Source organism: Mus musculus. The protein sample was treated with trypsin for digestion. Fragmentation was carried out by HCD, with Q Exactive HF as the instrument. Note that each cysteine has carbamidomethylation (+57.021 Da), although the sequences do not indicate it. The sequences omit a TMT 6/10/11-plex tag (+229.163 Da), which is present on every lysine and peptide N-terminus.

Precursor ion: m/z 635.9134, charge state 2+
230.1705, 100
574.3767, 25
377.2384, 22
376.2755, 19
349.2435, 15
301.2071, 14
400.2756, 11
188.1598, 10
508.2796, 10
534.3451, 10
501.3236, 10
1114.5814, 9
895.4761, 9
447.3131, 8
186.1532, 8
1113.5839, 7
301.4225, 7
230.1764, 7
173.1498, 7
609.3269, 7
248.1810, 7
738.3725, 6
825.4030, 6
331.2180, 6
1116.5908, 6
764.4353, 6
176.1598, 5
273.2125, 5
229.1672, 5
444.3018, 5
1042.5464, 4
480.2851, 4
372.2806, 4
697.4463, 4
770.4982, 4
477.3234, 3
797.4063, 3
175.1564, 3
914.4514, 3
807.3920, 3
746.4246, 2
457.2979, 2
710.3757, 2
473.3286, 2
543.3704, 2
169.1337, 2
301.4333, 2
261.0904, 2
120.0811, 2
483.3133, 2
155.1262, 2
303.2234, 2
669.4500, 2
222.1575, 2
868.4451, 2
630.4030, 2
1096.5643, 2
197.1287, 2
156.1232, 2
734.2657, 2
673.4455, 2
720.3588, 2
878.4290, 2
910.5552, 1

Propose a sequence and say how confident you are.
AVTPVPTK
Match confidence: 99%
Also possible: none found

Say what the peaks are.
376.2755 is y1, 477.3234 is y2, 574.3767 is y3, 673.4455 is y4, 770.4982 is y5, 301.2071 is b1, 400.2756 is b2, 501.3236 is b3, 697.4463 is b5, 377.2384 is y5-NH3++, 483.3133 is b3-H2O, 273.2125 is a1, 372.2806 is a2, 473.3286 is a3, 669.4500 is a5, 230.1705 is intact tag

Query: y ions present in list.
y1, y2, y3, y4 and y5.

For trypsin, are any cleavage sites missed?
No missed sites.